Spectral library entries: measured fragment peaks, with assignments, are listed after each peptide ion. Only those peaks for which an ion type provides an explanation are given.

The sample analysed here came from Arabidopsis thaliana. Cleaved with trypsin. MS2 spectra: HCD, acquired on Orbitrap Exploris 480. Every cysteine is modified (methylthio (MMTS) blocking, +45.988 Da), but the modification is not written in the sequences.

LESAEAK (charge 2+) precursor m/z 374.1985
129.103	28	y(1)-H2O
130.087	10	y(1)-NH3
131.082	17	int. SA-CO
147.113	28	y(1)
159.077	25	int. SA
199.073	5	int. ES-H2O
200.141	5	y(2)-H2O
201.088	14	int. AE
215.140	85	a(2)
217.083	5	int. ES
218.151	67	y(2)
243.135	36	b(2)
270.109	8	int. ESA-H2O
272.125	5	int. AEA
288.120	24	int. ESA
329.183	16	y(3)-H2O
347.194	15	y(3)
359.157	8	int. SAEA
418.232	10	y(4)
505.263	100	y(5)
616.294	25	y(6)-H2O
634.306	62	y(6)
Certainty: very high

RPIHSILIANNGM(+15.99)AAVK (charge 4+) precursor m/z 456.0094
129.103	30	y(1)-H2O
130.087	27	y(1)-NH3
147.113	44	y(1)
186.088	42	int. AN
246.182	17	y(2)
252.657	19	b(4)^2
287.167	18	b(5)-H2O^2
296.172	38	b(5)^2
299.172	37	int. IAN
317.219	16	y(3)
343.709	26	b(6)-H2O^2
352.714	67	b(6)^2
367.246	10	b(3)
388.257	29	y(4)
409.257	100	b(7)^2
465.799	24	b(8)^2
501.318	18	b(9)^2
504.306	11	b(4)
528.315	16	y(6)-CH4SO
591.338	20	b(5)
592.312	16	y(6)
704.421	28	b(6)
817.507	42	b(7)
Certainty: very high

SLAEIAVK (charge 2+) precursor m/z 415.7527
129.103	4	y(1)-H2O
130.087	2	y(1)-NH3
147.113	7	y(1)
157.134	2	int. LA-CO
173.093	2	int. AE-CO
173.129	100	a(2)
185.129	3	int. LA
201.088	6	int. AE
201.124	16	b(2)
243.135	1	int. EI
246.182	9	y(2)
272.161	2	b(3)
314.172	13	int. LAE
317.220	9	y(3)
385.210	19	int. AEIA
413.242	2	int. EIAV
430.304	8	y(4)
541.336	1	y(5)-H2O
559.346	8	y(5)
630.384	48	y(6)
743.469	1	y(7)
Certainty: very high